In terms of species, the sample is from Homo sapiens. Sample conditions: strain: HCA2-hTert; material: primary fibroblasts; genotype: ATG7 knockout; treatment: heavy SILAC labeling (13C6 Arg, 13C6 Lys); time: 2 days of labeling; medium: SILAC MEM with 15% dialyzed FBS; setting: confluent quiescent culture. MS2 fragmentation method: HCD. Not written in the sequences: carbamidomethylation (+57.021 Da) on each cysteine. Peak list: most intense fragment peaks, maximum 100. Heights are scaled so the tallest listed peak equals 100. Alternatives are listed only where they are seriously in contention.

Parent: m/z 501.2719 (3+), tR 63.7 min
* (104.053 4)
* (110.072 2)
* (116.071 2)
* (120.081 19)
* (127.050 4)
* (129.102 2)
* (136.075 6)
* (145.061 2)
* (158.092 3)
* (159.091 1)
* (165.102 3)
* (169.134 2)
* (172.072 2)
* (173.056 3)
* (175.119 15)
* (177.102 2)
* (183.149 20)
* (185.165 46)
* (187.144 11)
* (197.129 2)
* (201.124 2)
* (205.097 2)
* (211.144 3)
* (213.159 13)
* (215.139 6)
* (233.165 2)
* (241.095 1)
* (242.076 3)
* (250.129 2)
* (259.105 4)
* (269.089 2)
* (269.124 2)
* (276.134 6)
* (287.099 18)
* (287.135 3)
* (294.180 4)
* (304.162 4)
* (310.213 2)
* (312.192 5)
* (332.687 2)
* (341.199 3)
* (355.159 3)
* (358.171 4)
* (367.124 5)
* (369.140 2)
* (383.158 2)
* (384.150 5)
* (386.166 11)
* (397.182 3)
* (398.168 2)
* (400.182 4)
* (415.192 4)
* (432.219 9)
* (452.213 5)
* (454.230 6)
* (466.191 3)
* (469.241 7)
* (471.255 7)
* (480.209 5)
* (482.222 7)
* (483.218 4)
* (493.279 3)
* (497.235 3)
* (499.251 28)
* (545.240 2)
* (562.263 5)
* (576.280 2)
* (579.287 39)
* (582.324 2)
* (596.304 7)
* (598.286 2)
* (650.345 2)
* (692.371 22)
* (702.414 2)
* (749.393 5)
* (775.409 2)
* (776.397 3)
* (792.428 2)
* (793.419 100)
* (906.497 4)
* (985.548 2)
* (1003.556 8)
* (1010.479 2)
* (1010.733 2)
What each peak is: 175.119 y1 +R, 304.162 y2 +E, 432.219 y3 +Q, 579.287 y4 +F, 692.371 y5 +I, 793.419 y6 +T, 906.497 y7 +I, 1003.556 y8 +P, 213.159 b2 +VI, 499.251 b5 +N(deam)GN, 596.304 b6 +P, 158.092 y1-NH3, 287.135 y2-NH3, 415.192 y3-NH3, 562.263 y4-NH3, 775.409 y6-H2O, 776.397 y6-NH3, 985.548 y8-H2O, 493.279 y8-H2O^2+, 482.222 b5-NH3, 792.428 b8-H2O, 185.165 a2, 471.255 a5, 145.061 N(deam)G-CO internal, 172.072 GN internal, 173.056 N(deam)G internal, 183.149 PI-CO internal, 187.144 IT-CO internal, 197.129 IT-H2O internal, 211.144 PI internal, 215.139 IT internal, 269.124 GNP internal, 276.134 FQ internal, 287.099 N(deam)GN internal, 294.180 PIT-H2O internal, 312.192 PIT internal, 384.150 N(deam)GNP internal, 400.182 IN(deam)GN internal, 120.081 immonium F
Call: VIN(deam)GNPITIFQER
Confidence in the match: 0.90
Next best: VINGN(deam)PITIFQER, probability 0.05
Positional isomers that this scan does not fully resolve.
Modifications: deamidation on N3; Molecular formula: C67H108N18O21; Mass error: +0.2 ppm; Cleavages seen: 9 of 12; Neutral mass: 1500.794 Da